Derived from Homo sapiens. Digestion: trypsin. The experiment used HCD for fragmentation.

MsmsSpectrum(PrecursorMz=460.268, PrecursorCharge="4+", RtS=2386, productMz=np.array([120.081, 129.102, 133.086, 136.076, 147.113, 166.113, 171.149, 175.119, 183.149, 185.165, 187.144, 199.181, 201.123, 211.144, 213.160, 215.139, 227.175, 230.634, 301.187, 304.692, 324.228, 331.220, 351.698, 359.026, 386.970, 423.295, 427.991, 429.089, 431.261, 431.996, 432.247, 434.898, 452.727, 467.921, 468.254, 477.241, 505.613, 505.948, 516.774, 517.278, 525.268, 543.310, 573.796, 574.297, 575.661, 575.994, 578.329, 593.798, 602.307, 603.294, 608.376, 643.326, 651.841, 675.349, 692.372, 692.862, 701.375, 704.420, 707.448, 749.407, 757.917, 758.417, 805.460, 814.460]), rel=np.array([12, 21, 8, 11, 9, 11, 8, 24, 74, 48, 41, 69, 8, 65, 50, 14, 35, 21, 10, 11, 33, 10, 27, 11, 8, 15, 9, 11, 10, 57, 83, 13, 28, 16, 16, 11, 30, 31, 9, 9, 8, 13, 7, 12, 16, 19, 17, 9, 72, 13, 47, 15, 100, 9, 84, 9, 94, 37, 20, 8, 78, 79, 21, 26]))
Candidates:
#1 IPLLVVGNKSDLEERR [99%]
Modifications: none; Molecular formula: C80H140N24O25; Monoisotopic mass: 1837.0421 Da; Matched intensity: 79%; Cleavages seen: 13 of 15; Protein: Ras-related protein Ral-B (RALB, P11234); Residues: 121-136; Taxon: Homo sapiens; Measured neutral mass: 1837.043 Da; Order not fixed by the main ion series: S10-D11, L12-E13
Peak assignments:
y11++: 651.84
y12++: 701.38
y12-H2O++: 692.37
y15++++ iso1: 432.25
y13++ iso1: 758.42
y13++: 757.92
a2: 183.15
y10++: 602.31
int. LL-CO: 199.18
b2: 211.14
y15++++: 432.00
int. LV: 213.16
int. LV-CO: 185.17
int. LL: 227.18
b3: 324.23
y13+++ iso1: 505.95
y13+++: 505.61
y7++: 452.73
y5++: 351.70
y14++: 814.46
y1: 175.12
y14-H2O++: 805.46
y3++: 230.63
y15+++ iso1: 575.99
y12+++: 467.92
y12+++ iso1: 468.25
y15+++: 575.66
y11-NH3++: 643.33
int. PLLV: 423.30
y14+++: 543.31
y11+++: 434.90
y2++: 166.11
y2: 331.22
y12-NH3++: 692.86
y10-NH3++: 593.80
y8++ iso1: 517.28
y8++: 516.77
y13-NH3++: 749.41
y9++: 573.80